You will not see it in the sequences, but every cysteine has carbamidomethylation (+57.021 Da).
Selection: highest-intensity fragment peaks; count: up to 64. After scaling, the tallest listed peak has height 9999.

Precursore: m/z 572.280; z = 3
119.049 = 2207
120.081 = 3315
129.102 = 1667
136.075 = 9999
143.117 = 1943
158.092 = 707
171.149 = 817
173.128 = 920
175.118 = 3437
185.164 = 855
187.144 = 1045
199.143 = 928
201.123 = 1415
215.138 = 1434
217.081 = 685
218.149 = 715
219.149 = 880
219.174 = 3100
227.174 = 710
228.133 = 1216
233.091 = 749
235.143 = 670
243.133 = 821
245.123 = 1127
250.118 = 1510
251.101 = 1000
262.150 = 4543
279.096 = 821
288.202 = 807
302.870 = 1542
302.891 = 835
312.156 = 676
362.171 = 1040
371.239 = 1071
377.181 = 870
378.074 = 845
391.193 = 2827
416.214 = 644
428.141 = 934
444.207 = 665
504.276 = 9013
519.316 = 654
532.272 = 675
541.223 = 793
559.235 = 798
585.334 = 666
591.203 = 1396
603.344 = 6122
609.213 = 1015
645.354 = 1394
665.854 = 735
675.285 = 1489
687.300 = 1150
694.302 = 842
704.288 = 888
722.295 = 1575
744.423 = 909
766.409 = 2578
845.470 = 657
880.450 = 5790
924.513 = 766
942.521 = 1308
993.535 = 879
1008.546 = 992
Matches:
#1 YDGGSEIINYVLESR: 0.99
Chemical formula: C75H115N19O27; Calculated monoisotopic mass: 1713.8210 Da; Bonds covered: 10 of 14; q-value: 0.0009; Protein match: Titin (Ttn, A2ASS6); Neutral mass: 1713.818 Da
Assignments:
imm(Y) 136.08
y1-NH3 158.09
y1 175.12
EI-CO internal 215.14
SE internal 217.08
II internal 227.17
IN internal 228.13
EI internal 243.13
y2-NH3 245.12
a2 251.10
y2 262.15
b2 279.10
NYV internal 377.18
y3 391.19
y4 504.28
y5-H2O 585.33
b6-H2O 591.20
y5 603.34
b6 609.21
a7 694.30
b7-H2O 704.29
b7 722.30
y6 766.41
y7 880.45
y8 993.54
Probably co-isolated: AVFVDLEPTVIDEIR (3+, m/z 572.64): y2 288.20, b5 532.27, y5 645.35, y6 744.42, y7 845.47, y8 942.52

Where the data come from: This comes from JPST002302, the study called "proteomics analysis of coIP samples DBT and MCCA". Species of origin: Mus musculus. Heart lysates in RIPA buffer immunoprecipitated with anti-DBT, anti-MCCA or IgG on protein G beads; tryptic peptides analysed label-free by nanoLC C18 on Q Exactive HF, positive ESI, data-dependent acquisition. Experimental condition: genotype: wild type; treatment: anti-MCCA antibody pull-down. The sample was digested using trypsin. Peptides were fragmented with HCD.